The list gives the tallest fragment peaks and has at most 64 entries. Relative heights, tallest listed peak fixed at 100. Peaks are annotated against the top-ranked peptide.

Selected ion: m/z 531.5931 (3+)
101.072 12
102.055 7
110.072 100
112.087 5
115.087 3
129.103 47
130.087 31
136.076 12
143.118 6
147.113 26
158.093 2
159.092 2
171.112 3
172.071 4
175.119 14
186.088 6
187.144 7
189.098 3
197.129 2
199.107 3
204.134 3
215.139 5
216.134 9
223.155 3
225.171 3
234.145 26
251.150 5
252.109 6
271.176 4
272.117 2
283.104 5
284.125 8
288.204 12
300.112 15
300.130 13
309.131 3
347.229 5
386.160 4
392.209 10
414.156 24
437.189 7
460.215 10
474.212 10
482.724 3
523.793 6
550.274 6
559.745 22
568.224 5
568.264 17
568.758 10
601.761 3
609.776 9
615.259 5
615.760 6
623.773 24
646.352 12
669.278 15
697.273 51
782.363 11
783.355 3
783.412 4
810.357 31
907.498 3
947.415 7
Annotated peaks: y1 (147.11); y2 (234.15); y3 (347.23); y6 (646.35); y7 (783.41); y7^2 (392.21); b2 (300.11); b3 (414.16); b6 (697.27); b7 (810.36); b8 (947.42); b8^2 (474.21); b10^2 (559.75); b11^2 (623.77); y1-18 (129.10); y1-17 (130.09); y2-18 (216.13); b11-17^2 (615.26); a2 (272.12); a3 (386.16); a6 (669.28); a7 (782.36); GQ-28 internal (158.09); NG internal (172.07); GQ internal (186.09); LH-28 internal (223.16); LH internal (251.15); HN internal (252.11); PGE internal (284.13); NGQ internal (300.13); HNG internal (309.13); HNGQ internal (437.19); immonium Q (101.07); immonium E (102.06); immonium H (110.07); immonium R-17 (112.09); b11-17^2 isotope (615.76)
Ranking: {"C(+39.99)RNPGELHNGQISK": "favoured"}
Measured neutral mass: 1591.757 Da

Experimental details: The sample is from Equus caballus. Sample details: material: synovial fluid; extract: native (no depletion). Protease used: trypsin. Data acquired on Q Exactive.